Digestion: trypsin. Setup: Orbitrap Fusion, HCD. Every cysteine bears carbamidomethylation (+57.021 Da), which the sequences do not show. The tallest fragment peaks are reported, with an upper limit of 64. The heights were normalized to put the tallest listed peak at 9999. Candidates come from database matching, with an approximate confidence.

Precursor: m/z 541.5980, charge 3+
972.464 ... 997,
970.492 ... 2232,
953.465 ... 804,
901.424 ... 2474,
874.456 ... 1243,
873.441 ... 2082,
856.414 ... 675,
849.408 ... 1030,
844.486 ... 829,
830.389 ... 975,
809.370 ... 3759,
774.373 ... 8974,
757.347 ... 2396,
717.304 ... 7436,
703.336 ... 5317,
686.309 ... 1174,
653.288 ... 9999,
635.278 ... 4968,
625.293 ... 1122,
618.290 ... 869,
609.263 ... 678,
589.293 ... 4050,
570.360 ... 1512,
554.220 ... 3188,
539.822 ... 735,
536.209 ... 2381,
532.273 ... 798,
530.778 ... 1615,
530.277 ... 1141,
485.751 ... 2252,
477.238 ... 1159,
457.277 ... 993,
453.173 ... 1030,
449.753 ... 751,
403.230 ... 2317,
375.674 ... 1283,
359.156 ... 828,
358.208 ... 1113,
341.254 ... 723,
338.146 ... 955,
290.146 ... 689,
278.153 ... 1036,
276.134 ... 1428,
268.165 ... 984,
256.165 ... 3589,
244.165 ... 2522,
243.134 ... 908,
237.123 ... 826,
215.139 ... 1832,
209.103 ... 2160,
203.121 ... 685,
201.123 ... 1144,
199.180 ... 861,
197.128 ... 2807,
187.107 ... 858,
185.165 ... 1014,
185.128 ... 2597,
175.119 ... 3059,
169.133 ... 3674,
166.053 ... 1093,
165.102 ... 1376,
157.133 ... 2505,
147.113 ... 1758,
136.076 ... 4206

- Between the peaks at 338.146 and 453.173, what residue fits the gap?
  Between the peaks lies a gap of 115.027, matching aspartate (D), for which the residue mass is 115.027.

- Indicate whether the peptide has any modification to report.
  The answer is no.

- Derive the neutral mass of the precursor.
  The value is 1621.772 Da, the product of (m/z − 1.00728) and 3.

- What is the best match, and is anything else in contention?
  AHEDTVPVANGEIDR
Estimated probability: 0.99
Not ruled out: none

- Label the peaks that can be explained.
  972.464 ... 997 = none,
970.492 ... 2232 = y_9,
953.465 ... 804 = y_9-NH3,
901.424 ... 2474 = none,
874.456 ... 1243 = none,
873.441 ... 2082 = y_8,
856.414 ... 675 = y_8-NH3,
849.408 ... 1030 = b_8,
844.486 ... 829 = none,
830.389 ... 975 = none,
809.370 ... 3759 = none,
774.373 ... 8974 = y_7,
757.347 ... 2396 = y_7-NH3,
717.304 ... 7436 = none,
703.336 ... 5317 = y_6,
686.309 ... 1174 = y_6-NH3,
653.288 ... 9999 = b_6,
635.278 ... 4968 = b_6-H2O,
625.293 ... 1122 = a_6,
618.290 ... 869 = none,
609.263 ... 678 = none,
589.293 ... 4050 = y_5,
570.360 ... 1512 = none,
554.220 ... 3188 = b_5,
539.822 ... 735 = none,
536.209 ... 2381 = b_5-H2O,
532.273 ... 798 = y_4,
530.778 ... 1615 = none,
530.277 ... 1141 = none,
485.751 ... 2252 = y_9++,
477.238 ... 1159 = y_9-NH3++,
457.277 ... 993 = none,
453.173 ... 1030 = b_4,
449.753 ... 751 = none,
403.230 ... 2317 = y_3,
375.674 ... 1283 = b_7++,
359.156 ... 828 = none,
358.208 ... 1113 = none,
341.254 ... 723 = none,
338.146 ... 955 = b_3,
290.146 ... 689 = y_2,
278.153 ... 1036 = none,
276.134 ... 1428 = none,
268.165 ... 984 = internal PVA,
256.165 ... 3589 = none,
244.165 ... 2522 = none,
243.134 ... 908 = internal EI,
237.123 ... 826 = none,
215.139 ... 1832 = internal EI-CO,
209.103 ... 2160 = b_2,
203.121 ... 685 = none,
201.123 ... 1144 = internal TV,
199.180 ... 861 = none,
197.128 ... 2807 = internal VP,
187.107 ... 858 = none,
185.165 ... 1014 = none,
185.128 ... 2597 = none,
175.119 ... 3059 = y_1,
169.133 ... 3674 = internal VP-CO,
166.053 ... 1093 = none,
165.102 ... 1376 = none,
157.133 ... 2505 = none,
147.113 ... 1758 = none,
136.076 ... 4206 = none

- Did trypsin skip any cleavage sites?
  No, none.